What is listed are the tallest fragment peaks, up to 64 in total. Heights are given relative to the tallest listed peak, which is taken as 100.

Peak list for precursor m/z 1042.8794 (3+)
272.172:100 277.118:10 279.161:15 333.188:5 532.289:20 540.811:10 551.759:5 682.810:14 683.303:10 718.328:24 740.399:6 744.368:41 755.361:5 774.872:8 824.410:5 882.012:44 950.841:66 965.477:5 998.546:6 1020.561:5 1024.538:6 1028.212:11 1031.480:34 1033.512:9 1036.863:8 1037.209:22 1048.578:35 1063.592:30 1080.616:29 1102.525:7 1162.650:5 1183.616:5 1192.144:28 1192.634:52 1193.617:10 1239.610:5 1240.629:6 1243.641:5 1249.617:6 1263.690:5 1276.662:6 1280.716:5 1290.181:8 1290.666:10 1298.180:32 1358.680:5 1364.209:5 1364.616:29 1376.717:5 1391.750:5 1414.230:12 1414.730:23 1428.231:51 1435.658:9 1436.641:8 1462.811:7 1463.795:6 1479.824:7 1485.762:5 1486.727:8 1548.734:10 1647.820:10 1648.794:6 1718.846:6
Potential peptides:
* FEVRPDTADAFDALVAQTVPLIAEREPR (99%)
Modified residues: none
Theoretical neutral mass: 3125.6146 Da
From protein: ABM domain-containing protein (FRAAL1510, Q0RQK8)
Position in protein: 8-35
Neutral mass: 3125.616 Da
Residues whose order the peaks leave open: F1-E2, V3-R4, P5-D6, T7-D9, F11-D12, Q17-V19, P20-E24, R25-E26, P27-R28
Fragment ions: 272.172 y2, 277.118 b2, 279.161 y4++, 532.289 b4, 540.811 y9++, 551.759 b10++, 682.810 b12++, 718.328 b13++, 744.368 b6, 774.872 b14++, 824.410 b15++, 882.012 y16++, 950.841 y26+++, 965.477 b18-H2O++, 1031.480 b9, 1036.863 parent-H2O+++, 1037.209 parent-NH3+++, 1048.578 y19++, 1063.592 y9-NH3, 1080.616 y9, 1102.525 b10, 1162.650 y10-NH3, 1183.616 y22-NH3++, 1192.144 y22++, 1240.629 y23-H2O++, 1263.690 y11-NH3, 1276.662 b24-H2O++, 1298.180 y24++, 1364.616 b12, 1391.750 y12-NH3, 1428.231 b26++, 1435.658 b13, 1462.811 y13-NH3, 1479.824 y13, 1548.734 b14, 1647.820 b15, 1718.846 b16

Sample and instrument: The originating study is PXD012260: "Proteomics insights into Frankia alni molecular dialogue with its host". The sample was sourced from Frankia alni ACN14a. Recorded for this sample: strain: ACN14a. The digestion used trypsin. MS used: Q Exactive.